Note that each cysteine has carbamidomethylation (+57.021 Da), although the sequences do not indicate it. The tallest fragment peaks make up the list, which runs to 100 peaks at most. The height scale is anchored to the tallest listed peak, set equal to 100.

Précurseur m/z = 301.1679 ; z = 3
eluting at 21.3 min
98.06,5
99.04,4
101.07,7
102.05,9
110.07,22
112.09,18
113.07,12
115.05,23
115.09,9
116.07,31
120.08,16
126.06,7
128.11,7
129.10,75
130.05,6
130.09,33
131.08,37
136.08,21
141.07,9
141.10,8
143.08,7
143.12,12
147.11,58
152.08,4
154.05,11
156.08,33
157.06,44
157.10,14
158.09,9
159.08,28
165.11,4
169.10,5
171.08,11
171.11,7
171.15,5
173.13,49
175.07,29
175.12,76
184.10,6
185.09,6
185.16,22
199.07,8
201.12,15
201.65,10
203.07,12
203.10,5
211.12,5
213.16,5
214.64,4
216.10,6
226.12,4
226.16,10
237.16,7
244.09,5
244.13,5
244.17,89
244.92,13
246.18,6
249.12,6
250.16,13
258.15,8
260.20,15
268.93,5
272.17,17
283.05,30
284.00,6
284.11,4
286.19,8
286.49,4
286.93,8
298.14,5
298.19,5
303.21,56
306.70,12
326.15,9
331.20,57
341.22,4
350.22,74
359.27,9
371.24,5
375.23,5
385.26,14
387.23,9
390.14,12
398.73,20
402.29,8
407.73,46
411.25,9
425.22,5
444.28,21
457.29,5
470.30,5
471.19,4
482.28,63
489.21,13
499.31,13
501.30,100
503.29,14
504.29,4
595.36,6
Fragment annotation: y1+ +R = 175.12, y2+ +P = 272.17, y3++ +R = 214.64, y4+ +A = 499.31, y4++ = 250.16, y5++ +I = 306.70, y6++ +S = 350.22, y7++ +D = 407.73, b2+ +SD = 203.07, y1-NH3+ = 158.09, y3-NH3+ = 411.25, y4-NH3+ = 482.28, y5-NH3+ = 595.36, y5-NH3++ = 298.19, y7-H2O++ = 398.73, a2+ = 175.07, R-NH3 immonium = 112.09
Likeliest peptide: SDSIARPR, secure, 99%
PTMs: none | Formula: C36H64N14O13 | Monoisotopic mass: 900.4777 Da | Mass error: +4.6 ppm | Bond coverage: 7 of 7 | Protein match: Cytochrome P450 (A0A8R1WF28) | Species: Bombyx mori | Observed mass: 900.482 Da | Stretches of unproven order: none

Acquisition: The sample was sourced from Bombyx mori. Experimental condition: material: whole animal; time: egg, freshly laid (white); stage: egg. The sample was digested using trypsin. Which instrument and fragmentation? Orbitrap Exploris 480 and HCD.